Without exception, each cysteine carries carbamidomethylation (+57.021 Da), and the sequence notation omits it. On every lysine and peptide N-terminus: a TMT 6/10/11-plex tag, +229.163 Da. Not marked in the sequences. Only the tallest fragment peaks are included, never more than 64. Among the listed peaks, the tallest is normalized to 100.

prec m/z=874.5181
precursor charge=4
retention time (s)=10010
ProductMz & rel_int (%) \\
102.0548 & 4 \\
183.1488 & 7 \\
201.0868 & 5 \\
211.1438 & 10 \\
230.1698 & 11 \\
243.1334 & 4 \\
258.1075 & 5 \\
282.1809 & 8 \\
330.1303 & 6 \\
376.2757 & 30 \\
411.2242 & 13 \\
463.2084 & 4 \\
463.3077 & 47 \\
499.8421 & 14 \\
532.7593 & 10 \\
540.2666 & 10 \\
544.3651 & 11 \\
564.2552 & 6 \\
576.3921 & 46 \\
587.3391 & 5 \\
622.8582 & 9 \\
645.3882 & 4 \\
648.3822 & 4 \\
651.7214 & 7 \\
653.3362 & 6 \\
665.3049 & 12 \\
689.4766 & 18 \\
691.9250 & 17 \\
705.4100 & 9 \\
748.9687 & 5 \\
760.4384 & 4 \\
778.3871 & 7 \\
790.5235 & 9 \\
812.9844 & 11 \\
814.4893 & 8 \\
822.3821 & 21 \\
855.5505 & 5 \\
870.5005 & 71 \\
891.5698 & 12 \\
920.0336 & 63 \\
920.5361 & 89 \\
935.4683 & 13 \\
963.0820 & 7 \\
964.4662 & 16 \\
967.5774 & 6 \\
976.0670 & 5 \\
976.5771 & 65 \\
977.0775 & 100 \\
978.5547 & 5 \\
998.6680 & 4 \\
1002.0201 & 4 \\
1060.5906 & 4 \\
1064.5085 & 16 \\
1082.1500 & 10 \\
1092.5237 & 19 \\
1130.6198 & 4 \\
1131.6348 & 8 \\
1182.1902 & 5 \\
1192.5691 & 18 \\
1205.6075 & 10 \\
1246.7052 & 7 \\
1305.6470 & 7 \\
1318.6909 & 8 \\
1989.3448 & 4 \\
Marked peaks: 376.2757 y1; 463.3077 y2; 576.3921 y3; 689.4766 y4; 790.5235 y5; 891.5698 y6; 998.6680 b5; 499.8421 b5^2+; 691.9250 b9^2+; 812.9844 b11^2+; 870.5005 b12^2+; 920.0336 b13^2+; 976.5771 b14^2+; 967.5774 b14-H2O^2+; 183.1488 internal LP-CO; 201.0868 internal AE; 211.1438 internal LP; 243.1334 internal LE; 282.1809 internal PLA; 330.1303 internal AEE; 411.2242 internal PLAE; 540.2666 internal PLAEE; 102.0548 immonium E; 230.1698 cleaved tag; 920.5361 b13^2+ M+1; 977.0775 b14^2+ M+1
Suggested sequence: LAQKVPTADLEDVLPLAEEITTILSK (0.90)
PTMs: only the fixed ones | Elemental formula: C150[13C]12H275N32[15N]3O48 | Calculated mass: 3494.0467 Da | Matched intensity: 69% | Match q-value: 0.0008 | Source protein: Vitamin D-binding protein (GC, A0ABI7XRM3) | Location: 239-264 | Taxon: Felis catus | Precursor neutral mass: 3494.043 Da | Residues whose order the peaks leave open: L1-V5, P6-D9, L10-E11, P15-I20

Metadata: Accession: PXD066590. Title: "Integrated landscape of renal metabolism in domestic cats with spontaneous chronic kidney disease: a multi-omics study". The biological material was derived from Felis catus. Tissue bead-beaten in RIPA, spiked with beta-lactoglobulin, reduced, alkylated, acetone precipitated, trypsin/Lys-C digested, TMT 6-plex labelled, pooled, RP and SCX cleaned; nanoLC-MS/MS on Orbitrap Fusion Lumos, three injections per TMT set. Recorded for this sample: material: kidney medulla. For digestion, trypsin was used. The mass spectrometer was Orbitrap Fusion Lumos.